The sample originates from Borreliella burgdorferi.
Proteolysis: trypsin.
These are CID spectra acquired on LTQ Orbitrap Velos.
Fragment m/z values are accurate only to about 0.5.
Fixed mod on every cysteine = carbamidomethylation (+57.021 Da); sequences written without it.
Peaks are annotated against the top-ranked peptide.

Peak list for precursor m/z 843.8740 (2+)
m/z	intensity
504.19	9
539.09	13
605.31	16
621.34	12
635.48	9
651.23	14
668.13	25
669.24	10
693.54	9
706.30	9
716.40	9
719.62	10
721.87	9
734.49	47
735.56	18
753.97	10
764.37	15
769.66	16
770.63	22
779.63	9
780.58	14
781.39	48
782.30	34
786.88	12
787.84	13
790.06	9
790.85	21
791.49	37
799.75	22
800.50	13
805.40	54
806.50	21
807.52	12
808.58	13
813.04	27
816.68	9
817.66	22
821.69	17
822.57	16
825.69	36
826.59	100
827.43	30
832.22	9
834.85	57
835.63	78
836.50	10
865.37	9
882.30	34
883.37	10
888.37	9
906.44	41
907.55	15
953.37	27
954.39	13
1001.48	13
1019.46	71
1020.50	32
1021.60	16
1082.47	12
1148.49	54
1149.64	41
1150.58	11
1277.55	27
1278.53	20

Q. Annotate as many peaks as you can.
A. 539.09 y4 | 605.31 b5 | 668.13 y5 | 669.24 y5 isotope | 706.30 a6 | 716.40 b6-H2O | 734.49 b6 | 735.56 b6 isotope | 781.39 y6 | 805.40 b7 | 806.50 b7 isotope | 834.85 precursor-H2O^2 | 882.30 y7 | 883.37 y7 isotope | 888.37 b8-H2O | 906.44 b8 | 907.55 b8 isotope | 953.37 y8 | 954.39 y8 isotope | 1001.48 b9-H2O | 1019.46 b9 | 1020.50 b9 isotope | 1082.47 y9 | 1148.49 b10 | 1149.64 b10 isotope | 1277.55 b11 | 1278.53 b11 isotope

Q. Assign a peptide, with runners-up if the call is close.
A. LAKEYEATLEECCA
Estimated confidence: very high, 99%